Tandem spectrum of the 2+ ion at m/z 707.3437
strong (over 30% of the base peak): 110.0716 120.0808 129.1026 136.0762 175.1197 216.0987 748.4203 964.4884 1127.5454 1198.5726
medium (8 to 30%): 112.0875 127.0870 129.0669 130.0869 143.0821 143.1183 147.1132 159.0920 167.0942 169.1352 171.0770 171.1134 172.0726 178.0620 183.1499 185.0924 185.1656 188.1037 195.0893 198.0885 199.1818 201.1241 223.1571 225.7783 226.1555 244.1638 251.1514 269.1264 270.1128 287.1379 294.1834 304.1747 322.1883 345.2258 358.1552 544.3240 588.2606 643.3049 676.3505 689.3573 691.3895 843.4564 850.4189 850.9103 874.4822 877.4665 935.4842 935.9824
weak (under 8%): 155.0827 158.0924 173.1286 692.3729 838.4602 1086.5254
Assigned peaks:
175.1197 y1
345.2258 y3
544.3240 y5
691.3895 y6
748.4203 y7
877.4665 y8
964.4884 y9
1127.5454 y10
1198.5726 y11
216.0987 b2
287.1379 b3
158.0924 y1-NH3
198.0885 b2-H2O
269.1264 b3-H2O
270.1128 b3-NH3
188.1037 a2
129.0669 internal-AG
143.1183 internal-GI-CO
171.1134 internal-GI
112.0875 imm(R-NH3)
120.0808 imm(F)
136.0762 imm(Y)
Best hit: NTAYSEGFQAGIR [secure, 99%]
Modified residues: none | Calculated mass: 1412.6684 Da | Error: +3.1 ppm | Explained intensity: 46% | Cleavages seen: 9 of 12 | Precursor neutral mass: 1412.673 Da | Order not shown by the fragments: N1-T2, Q9-A10, G11-I12

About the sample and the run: Cleaved with trypsin. Fragmentation by HCD.